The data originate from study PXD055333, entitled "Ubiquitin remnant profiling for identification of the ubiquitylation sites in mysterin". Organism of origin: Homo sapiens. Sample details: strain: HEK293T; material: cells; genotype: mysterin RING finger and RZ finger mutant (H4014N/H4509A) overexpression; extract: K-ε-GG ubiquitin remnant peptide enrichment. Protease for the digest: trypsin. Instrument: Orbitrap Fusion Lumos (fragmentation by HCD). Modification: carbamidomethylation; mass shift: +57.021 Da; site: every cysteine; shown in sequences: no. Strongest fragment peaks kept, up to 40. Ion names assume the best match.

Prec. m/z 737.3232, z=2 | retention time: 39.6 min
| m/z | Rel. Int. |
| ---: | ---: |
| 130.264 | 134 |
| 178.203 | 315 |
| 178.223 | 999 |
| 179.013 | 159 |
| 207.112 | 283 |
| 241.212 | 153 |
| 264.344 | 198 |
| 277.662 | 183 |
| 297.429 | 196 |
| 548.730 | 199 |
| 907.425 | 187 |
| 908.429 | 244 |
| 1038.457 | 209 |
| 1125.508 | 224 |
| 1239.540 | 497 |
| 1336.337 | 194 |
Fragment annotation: 907.425 y6, 1038.457 y7, 1125.508 y8, 1239.540 y10, 207.112 a2
Match: AYGGSMCAK(gg)CVR, 0.90
Mass error: -0.3 ppm
Share of listed intensity explained: 32%
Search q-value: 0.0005
Species: Homo sapiens
Neutral mass: 1472.632 Da
Order not fixed by the main ion series: A1-Y2, C7-R12